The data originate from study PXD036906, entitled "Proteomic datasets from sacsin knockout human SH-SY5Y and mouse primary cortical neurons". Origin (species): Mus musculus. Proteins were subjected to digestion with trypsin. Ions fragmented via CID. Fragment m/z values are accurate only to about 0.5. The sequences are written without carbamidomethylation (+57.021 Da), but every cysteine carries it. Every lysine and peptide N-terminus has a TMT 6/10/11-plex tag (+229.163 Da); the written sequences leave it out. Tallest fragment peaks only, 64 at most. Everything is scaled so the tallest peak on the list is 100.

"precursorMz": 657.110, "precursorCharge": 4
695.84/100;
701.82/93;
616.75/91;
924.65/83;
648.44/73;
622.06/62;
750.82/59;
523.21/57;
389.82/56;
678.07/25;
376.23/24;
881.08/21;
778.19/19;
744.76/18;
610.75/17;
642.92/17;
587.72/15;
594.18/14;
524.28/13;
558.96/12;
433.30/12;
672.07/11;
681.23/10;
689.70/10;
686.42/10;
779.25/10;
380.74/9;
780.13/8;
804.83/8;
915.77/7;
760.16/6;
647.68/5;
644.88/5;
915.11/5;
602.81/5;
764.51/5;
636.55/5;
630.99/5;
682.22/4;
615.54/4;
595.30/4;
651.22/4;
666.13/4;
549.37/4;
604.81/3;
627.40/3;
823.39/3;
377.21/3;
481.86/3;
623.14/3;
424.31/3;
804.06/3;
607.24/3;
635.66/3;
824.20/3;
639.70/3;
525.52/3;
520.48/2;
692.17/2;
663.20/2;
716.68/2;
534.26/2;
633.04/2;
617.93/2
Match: RTPLQHELPAWSDSPSAFK
Match confidence: 0.99
PTMs: only the fixed ones | Chemical formula: C114[13C]8H187N29[15N]2O33 | Calculated monoisotopic mass: 2624.4117 Da | Bonds covered: 7 of 18 | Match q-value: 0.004 | Source protein: 5'-nucleotidase domain-containing protein 3 (Nt5dc3, Q3UHB1) | Protein positions: 518-536 | Taxon: Mus musculus
Interpreted peaks: 376.23 is y_1 | 523.21 is y_2 | 594.18 is y_3 | 681.23 is y_4 | 778.19 is y_5 | 389.82 is y_5^2 | 433.30 is y_6^2 | 651.22 is b_9^2 | 881.08 is b_13^2 | 587.72 is b_13^3 | 924.65 is b_14^2 | 616.75 is b_14^3 | 701.82 is b_17^3 | 750.82 is b_18^3 | 377.21 is y_1 isotope | 524.28 is y_2 isotope | 595.30 is y_3 isotope | 682.22 is y_4 isotope | 779.25 is y_5 isotope